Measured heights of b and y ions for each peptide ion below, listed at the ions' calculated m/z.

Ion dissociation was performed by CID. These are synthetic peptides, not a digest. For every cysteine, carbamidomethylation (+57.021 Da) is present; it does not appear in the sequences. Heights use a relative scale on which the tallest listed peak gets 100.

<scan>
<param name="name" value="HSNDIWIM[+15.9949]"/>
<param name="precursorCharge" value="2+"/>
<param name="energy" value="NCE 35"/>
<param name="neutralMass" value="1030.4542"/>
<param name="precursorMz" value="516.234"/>
<mzs>166.053 225.098 279.137 339.141 377.169 433.711 454.168 465.217 567.252 578.301 753.331 866.416</mzs>
<intensities>36 1 53 3 4 12 3 51 55 2 67 100</intensities>
<label>"y1" "b2" "y2" "b3" "b6++" "b7++" "b4" "y3" "b5" "y4" "b6" "b7"</label>
</scan>

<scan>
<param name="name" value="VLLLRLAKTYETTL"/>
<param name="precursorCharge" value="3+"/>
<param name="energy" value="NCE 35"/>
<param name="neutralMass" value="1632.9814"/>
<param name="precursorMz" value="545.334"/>
<mzs>213.160 233.150 586.382 650.903 654.880 701.427 711.422 751.951 767.964 779.550</mzs>
<intensities>5 4 3 7 6 22 64 100 2 11</intensities>
<label>"b2" "y2" "b10++" "b11++" "y11++" "b12++" "y12++" "b13++" "y13++" "b7"</label>
</scan>

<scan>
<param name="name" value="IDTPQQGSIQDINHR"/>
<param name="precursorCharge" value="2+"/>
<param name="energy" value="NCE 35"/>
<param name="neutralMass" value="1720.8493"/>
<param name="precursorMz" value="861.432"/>
<mzs>312.178 426.221 427.219 520.268 539.305 584.297 654.332 683.336 696.853 740.357 747.376 782.390 804.890 827.389 895.474 940.473 982.506 1039.528 1068.532 1167.587 1183.559 1296.643 1392.698 1547.745</mzs>
<intensities>2 8 2 1 9 1 7 2 51 2 100 11 2 3 5 2 7 19 3 7 4 3 2 2</intensities>
<label>"y2" "y3" "b4" "y9++" "y4" "y10++" "y5" "b6" "y12++" "b7" "y13++" "y6" "y14++" "b8" "y7" "b9" "y8" "y9" "b10" "y10" "b11" "b12" "y12" "b14"</label>
</scan>

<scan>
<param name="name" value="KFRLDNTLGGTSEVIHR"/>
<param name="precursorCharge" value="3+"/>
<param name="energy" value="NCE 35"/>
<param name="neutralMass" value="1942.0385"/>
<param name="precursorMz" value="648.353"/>
<mzs>216.640 276.171 312.178 327.190 330.695 370.706 387.716 421.230 425.262 432.272 438.240 449.741 478.251 494.782 523.293 524.330 534.793 545.356 551.804 585.317 602.328 642.339 653.373 660.383 699.852 710.365 740.405 756.394 759.899 774.426 816.441 834.445 841.453 875.473 884.971 898.474 907.979 955.496 988.557 1045.579 1068.580 1102.600</mzs>
<intensities>2 2 18 1 3 8 7 14 25 6 15 11 25 86 19 38 6 13 23 5 29 26 12 17 9 18 54 8 19 8 23 5 22 14 57 34 26 100 17 8 6 6</intensities>
<label>"b3++" "b2" "y2" "y5++" "b5++" "y6++" "b6++" "y7++" "y3" "b3" "b7++" "y8++" "y9++" "b8++" "b9++" "y4" "y10++" "b4" "b10++" "y11++" "b11++" "y12++" "y5" "b5" "y13++" "b13++" "y6" "y14++" "b14++" "b6" "b15++" "y15++" "y7" "b7" "b16++" "y8" "y16++" "y9" "b8" "b9" "y10" "b10"</label>
</scan>

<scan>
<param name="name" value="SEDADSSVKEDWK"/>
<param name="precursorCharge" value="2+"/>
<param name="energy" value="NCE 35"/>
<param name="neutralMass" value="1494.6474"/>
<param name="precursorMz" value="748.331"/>
<mzs>332.109 333.192 403.146 448.219 489.748 518.173 547.262 577.262 582.780 605.205 640.294 675.278 692.237 704.815 705.357 791.305 804.425 891.457 978.489 1048.443 1093.516 1163.470 1164.553 1279.580 1349.549</mzs>
<intensities>7 56 3 11 8 34 2 12 16 3 24 5 5 21 21 4 6 10 28 6 11 100 46 5 7</intensities>
<label>"b3" "y2" "b4" "y3" "y8++" "b5" "y9++" "y4" "y10++" "b6" "y11++" "b12++" "b7" "y12++" "y5" "b8" "y6" "y7" "y8" "b10" "y9" "b11" "y10" "y11" "b12"</label>
</scan>

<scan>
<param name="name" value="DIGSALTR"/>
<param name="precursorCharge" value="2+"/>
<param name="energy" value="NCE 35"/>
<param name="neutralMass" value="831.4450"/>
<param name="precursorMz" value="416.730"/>
<mzs>175.119 229.118 276.167 286.140 359.216 373.172 389.251 444.209 460.288 547.320 557.293 604.341 658.341</mzs>
<intensities>2 39 4 4 1 6 9 4 9 5 3 100 1</intensities>
<label>"y1" "b2" "y2" "b3" "y7++" "b4" "y3" "b5" "y4" "y5" "b6" "y6" "b7"</label>
</scan>

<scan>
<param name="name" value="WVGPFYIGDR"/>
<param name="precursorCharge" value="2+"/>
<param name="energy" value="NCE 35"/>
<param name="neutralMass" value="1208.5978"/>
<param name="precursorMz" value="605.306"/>
<mzs>286.155 343.176 347.167 434.222 460.251 462.732 512.267 587.298 623.315 750.361 770.383 863.445 867.436 924.457 1023.526 1035.493</mzs>
<intensities>17 4 6 1 5 16 1 4 3 2 1 3 13 100 3 1</intensities>
<label>"b2" "b3" "y3" "y7++" "y4" "y8++" "y9++" "b5" "y5" "b6" "y6" "b7" "y7" "y8" "y9" "b9"</label>
</scan>

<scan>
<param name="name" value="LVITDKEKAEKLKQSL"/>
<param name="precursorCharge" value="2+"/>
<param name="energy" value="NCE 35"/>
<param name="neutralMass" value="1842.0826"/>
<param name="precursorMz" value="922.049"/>
<mzs>326.244 347.193 427.292 475.287 542.318 587.346 588.372 651.393 670.413 684.909 708.906 716.466 748.956 759.430 799.456 812.985 815.972 845.509 856.501 865.507 927.551 998.588 1044.641 1127.631 1173.684 1255.726 1301.779 1368.810 1416.806 1496.905 1517.853 1630.937</mzs>
<intensities>4 2 1 22 6 5 13 13 10 17 14 30 22 23 30 71 100 16 96 30 6 10 25 28 19 20 30 22 10 19 8 4</intensities>
<label>"b3" "y3" "b4" "y4" "b5" "y10++" "y5" "y11++" "b6" "b12++" "y12++" "y6" "b13++" "y13++" "b7" "b14++" "y14++" "y7" "b15++" "y15++" "b8" "b9" "y9" "b10" "y10" "b11" "y11" "b12" "y12" "b13" "y13" "y14"</label>
</scan>